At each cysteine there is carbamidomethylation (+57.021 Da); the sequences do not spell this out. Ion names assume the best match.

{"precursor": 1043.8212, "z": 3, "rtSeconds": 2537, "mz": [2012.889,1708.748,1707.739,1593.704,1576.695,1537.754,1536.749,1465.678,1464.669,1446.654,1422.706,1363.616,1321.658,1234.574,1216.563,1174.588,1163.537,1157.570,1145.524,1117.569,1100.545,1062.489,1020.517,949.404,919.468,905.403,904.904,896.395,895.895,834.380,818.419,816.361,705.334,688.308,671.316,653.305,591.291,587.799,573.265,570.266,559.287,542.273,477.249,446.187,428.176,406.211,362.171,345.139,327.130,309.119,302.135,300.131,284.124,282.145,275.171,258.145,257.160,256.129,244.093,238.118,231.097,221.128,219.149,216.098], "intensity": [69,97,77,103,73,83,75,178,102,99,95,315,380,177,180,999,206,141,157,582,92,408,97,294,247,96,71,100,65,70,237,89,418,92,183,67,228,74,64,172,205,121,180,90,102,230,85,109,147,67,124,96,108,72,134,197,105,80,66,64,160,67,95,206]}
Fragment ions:
y2 +QK 275.171
y3 +M 406.211
y4 +A 477.249
y5 +N 591.291
y6 +N 705.334
y7 +L 818.419
y8 +T 919.468
y9 +T 1020.517
y10 +P 1117.569
y10^2+ 559.287
y11 +G 1174.588
y11^2+ 587.799
y12 +F 1321.658
y13 +T 1422.706
y14 +N 1536.749
b3 +FVD 362.171
b5 +AH 570.266
b6 +T 671.316
b7 +Y 834.380
b8 +D 949.404
b9 +I 1062.489
b10 +T 1163.537
b11 +A 1234.574
b12 +E 1363.616
b13 +T 1464.669
b14 +E 1593.704
b15 +N 1707.739
b16^2+ +T 904.904
b18 +FG 2012.889
y2-H2O 257.160
y2-NH3 258.145
y6-NH3 688.308
y10-NH3 1100.545
y11-NH3 1157.570
b6-H2O 653.305
b7-H2O 816.361
b10-H2O 1145.524
b10-H2O^2+ 573.265
b11-H2O 1216.563
b13-H2O 1446.654
b16-H2O^2+ 895.895
b16-NH3^2+ 896.395
a2 219.149
a5 542.273
internal NT 216.098
internal ET 231.097
internal GPT-H2O 238.118
internal EN 244.093
internal GPT 256.129
internal TAE-H2O 284.124
internal NNA 300.131
internal TAE 302.135
internal TEN-H2O 327.130
internal TEN 345.139
internal TENT 446.187
b16^2+ M+1 905.403
b13 M+1 1465.678
y14 M+1 1537.754
b15 M+1 1708.748
Best hit: FVDAHTYDITAETENTFGPTTLNNAMQK
Probability correct: 99%
Mods: none | Mass error: +0.7 ppm | Bond coverage: 23 of 27 | Source protein: Major capsid protein (RIL182_02242, C7GC03) | Protein positions: 147-174 | Species: Roseburia intestinalis | Order not fixed by the main ion series: F1-D3, A4-H5, Q27-K28

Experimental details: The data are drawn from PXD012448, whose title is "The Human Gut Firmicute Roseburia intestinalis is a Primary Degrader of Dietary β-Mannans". The sample under study is from Roseburia intestinalis L1-82. Sample details: strain: L1-82; genome: PRJNA30005; medium: YCFA with 0.5% glucose; time: mid-exponential phase. Proteolytic enzyme: trypsin. Instrument: Q Exactive, HCD.